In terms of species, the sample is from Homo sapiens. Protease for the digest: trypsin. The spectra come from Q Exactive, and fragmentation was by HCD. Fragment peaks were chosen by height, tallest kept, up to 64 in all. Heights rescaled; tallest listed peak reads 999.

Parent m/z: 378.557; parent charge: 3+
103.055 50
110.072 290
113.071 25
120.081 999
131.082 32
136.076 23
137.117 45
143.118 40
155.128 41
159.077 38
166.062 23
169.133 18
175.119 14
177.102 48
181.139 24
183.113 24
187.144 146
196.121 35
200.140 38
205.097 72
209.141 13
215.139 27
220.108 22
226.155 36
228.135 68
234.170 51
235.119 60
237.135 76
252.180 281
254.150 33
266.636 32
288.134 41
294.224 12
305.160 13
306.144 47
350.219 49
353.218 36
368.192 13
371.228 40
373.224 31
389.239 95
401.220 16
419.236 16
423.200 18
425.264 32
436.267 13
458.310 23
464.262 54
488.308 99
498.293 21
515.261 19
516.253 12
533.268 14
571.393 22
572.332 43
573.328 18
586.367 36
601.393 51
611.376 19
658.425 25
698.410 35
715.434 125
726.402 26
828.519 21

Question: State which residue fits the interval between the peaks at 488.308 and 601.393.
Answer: A gap of 113.085 fits leucine or isoleucine (L/I), residue mass 113.084.

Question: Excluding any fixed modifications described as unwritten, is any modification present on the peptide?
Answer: Yes, report a heavy SILAC label on K10.

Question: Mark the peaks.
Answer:
m/z 110.07: H immonium
m/z 120.08: F immonium
m/z 131.08: internal GT-CO
m/z 137.12: y1-H2O
m/z 155.13: y1
m/z 159.08: internal GT
m/z 177.10: a2
m/z 187.14: internal TI-CO
m/z 200.14: internal IN-CO
m/z 205.10: b2
m/z 209.14: internal VH-CO
m/z 215.14: internal TI
m/z 228.14: internal IN
m/z 234.17: y2-H2O
m/z 235.12: internal HP
m/z 237.14: internal VH
m/z 252.18: y2
m/z 288.13: b3-H2O
m/z 306.14: b3
m/z 350.22: internal IVH
m/z 371.23: y3-H2O
m/z 389.24: y3
m/z 401.22: b4-H2O
m/z 464.26: internal NIVH
m/z 488.31: y4
m/z 515.26: b5-H2O
m/z 533.27: b5
m/z 601.39: y5
m/z 698.41: y6-NH3
m/z 715.43: y6
m/z 828.52: y7

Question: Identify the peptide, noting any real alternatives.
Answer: FGTINIVHPK[+8.0142] 99%

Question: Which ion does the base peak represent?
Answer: Identity of m/z 120.081: F immonium - the immonium ion of phenylalanine.